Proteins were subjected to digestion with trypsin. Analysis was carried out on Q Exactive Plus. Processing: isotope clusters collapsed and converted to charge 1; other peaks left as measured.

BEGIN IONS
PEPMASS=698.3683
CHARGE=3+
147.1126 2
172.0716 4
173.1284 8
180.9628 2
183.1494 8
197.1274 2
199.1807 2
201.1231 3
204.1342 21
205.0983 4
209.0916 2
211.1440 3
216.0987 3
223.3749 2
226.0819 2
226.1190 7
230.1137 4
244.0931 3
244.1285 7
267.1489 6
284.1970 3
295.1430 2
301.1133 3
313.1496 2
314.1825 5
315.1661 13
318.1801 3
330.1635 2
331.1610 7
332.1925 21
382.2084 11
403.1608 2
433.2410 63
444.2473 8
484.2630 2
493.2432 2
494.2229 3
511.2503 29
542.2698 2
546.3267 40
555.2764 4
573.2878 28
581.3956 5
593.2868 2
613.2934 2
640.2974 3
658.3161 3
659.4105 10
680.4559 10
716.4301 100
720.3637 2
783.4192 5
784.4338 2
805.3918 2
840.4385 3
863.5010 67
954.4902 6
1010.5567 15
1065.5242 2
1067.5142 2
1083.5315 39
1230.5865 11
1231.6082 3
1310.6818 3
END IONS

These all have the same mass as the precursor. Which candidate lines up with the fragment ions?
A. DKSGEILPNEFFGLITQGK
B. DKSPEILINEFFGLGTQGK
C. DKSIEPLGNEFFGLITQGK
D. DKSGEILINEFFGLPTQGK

DKSIEPLGNEFFGLITQGK, listed as C.

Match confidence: 99%
Ion assignments: {"147.11": "y1", "204.13": "y2", "332.19": "y3", "433.24": "y4", "546.33": "y5", "659.41": "y6", "716.43": "y7", "863.50": "y8", "1010.56": "y9", "1310.68": "y12", "244.13": "b2", "331.16": "b3", "444.25": "b4", "573.29": "b5", "783.42": "b7", "840.44": "b8", "954.49": "b9", "1083.53": "b10", "542.27": "b10^2", "1230.59": "b11", "314.18": "y3-H2O", "315.17": "y3-NH3", "226.12": "b2-H2O", "313.15": "b3-H2O", "555.28": "b5-H2O", "1065.52": "b10-H2O", "172.07": "int GN", "173.13": "int SI-CO", "183.15": "int PL-CO", "201.12": "int SI", "205.10": "int FG", "211.14": "int PL", "216.10": "int NE-CO", "226.08": "int NE-H2O", "230.11": "int TQ", "244.09": "int NE", "267.15": "int FF-CO", "284.20": "int GLI", "295.14": "int FF", "301.11": "int GNE", "318.18": "int FGL", "330.16": "int SIE", "382.21": "int PLGN", "511.25": "int PLGNE", "658.32": "int PLGNEF"}